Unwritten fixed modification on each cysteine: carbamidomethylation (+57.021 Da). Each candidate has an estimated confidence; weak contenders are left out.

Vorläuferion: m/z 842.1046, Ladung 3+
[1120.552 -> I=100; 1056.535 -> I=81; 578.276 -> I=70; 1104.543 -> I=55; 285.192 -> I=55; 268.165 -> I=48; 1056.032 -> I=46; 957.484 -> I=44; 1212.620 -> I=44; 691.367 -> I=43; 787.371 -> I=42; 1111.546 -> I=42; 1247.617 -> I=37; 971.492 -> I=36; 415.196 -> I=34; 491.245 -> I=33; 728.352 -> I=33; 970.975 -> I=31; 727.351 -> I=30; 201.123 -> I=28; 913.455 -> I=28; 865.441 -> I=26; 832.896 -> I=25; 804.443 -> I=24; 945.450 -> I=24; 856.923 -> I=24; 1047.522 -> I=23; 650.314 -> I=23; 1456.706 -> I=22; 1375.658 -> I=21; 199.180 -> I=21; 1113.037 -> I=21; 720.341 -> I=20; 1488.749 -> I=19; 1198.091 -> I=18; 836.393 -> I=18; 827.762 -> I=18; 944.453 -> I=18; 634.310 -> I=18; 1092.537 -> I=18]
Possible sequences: {"(+43.01)-LKEGLDISHLQGQEELLSSQEK": "90%", "LK(+43.01)EGLDISHLQGQEELLSSQEK": "10%"}
Modified residues: carbamylation on the N-terminus | Chemical formula: C107H178N30O40 | Calculated mass: 2523.2817 Da | Taxon: Homo sapiens | Residues the ladder does not order: L1-K2, G4-L5, D6-I7, S8-H9, G12-E15, S19-K22
Peak labels under the best match: y(20)^2 = 1120.55; y(19)^2 M+1 = 1056.54; y(5) = 578.28; b(2) = 285.19; b(2)-17 = 268.17; y(19)^2 = 1056.03; y(6) = 691.37; y(20)-18^2 = 1111.55; y(11) = 1247.62; y(4) = 491.25; y(17)^2 = 970.98; internal IS = 201.12; y(7) = 804.44; y(15)^2 = 856.92; y(19)-17^2 = 1047.52; y(12) = 1375.66; y(13) = 1488.75

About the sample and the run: Source species: Homo sapiens. Sample details: strain: LoVo. Digestion enzyme: trypsin. MS2 fragmentation method: HCD.